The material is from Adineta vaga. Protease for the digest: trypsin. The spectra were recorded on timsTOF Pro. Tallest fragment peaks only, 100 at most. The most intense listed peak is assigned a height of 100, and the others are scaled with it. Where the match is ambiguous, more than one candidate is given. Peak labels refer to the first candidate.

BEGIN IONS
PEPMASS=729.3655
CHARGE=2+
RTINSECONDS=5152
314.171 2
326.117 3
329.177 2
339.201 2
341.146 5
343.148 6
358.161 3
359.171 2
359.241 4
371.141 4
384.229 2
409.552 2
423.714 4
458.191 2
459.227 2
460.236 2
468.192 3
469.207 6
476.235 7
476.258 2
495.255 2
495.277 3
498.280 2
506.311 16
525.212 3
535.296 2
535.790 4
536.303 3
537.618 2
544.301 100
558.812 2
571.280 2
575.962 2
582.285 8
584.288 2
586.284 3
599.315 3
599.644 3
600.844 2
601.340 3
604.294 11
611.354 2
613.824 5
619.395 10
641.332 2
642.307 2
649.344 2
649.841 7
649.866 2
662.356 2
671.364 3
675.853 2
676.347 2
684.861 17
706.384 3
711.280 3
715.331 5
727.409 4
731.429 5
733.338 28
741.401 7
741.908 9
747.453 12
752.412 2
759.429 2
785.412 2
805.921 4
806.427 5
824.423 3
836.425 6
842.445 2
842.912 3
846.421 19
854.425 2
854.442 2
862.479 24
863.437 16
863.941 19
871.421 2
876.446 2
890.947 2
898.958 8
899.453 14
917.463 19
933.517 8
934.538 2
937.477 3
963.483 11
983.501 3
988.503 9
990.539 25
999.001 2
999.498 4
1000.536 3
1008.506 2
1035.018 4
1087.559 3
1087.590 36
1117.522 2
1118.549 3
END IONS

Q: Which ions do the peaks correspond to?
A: 359.241: y3 +LAR, 506.311: y4 +F, 619.395: y5 +L, 747.453: y6 +Q, 862.479: y7 +D, 933.517: y8 +A, 990.539: y9 +G, 1087.590: y10 +P, 544.301: y10++, 600.844: y11++ +L, 649.344: y12++ +N[Ammonia-loss], 371.141: b3 +C[Carbamidomethyl]N[Ammonia-loss]L, 468.192: b4 +P, 525.212: b5 +G, 711.280: b7 +AD, 535.296: y10-H2O++, 535.790: y10-NH3++, 343.148: a3, 339.201: internal-LPGA, 341.146: internal-PGAD, 469.207: internal-PGADQ

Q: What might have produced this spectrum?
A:
1) C[Carbamidomethyl]N[Ammonia-loss]LPGADQLFLAR, 0.90

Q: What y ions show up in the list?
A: y3, y4, y5, y6, y7, y8, y9, y10, y11 and y12.

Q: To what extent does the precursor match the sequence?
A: The theoretical value, m/z 729.3639, yields a relative error of +2.2 ppm.

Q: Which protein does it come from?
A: Clathrin heavy chain (EDS130_LOCUS14754, A0A814GMG4, Adineta ricciae), residues 355 to 367; number of other genes with the same peptide: 2.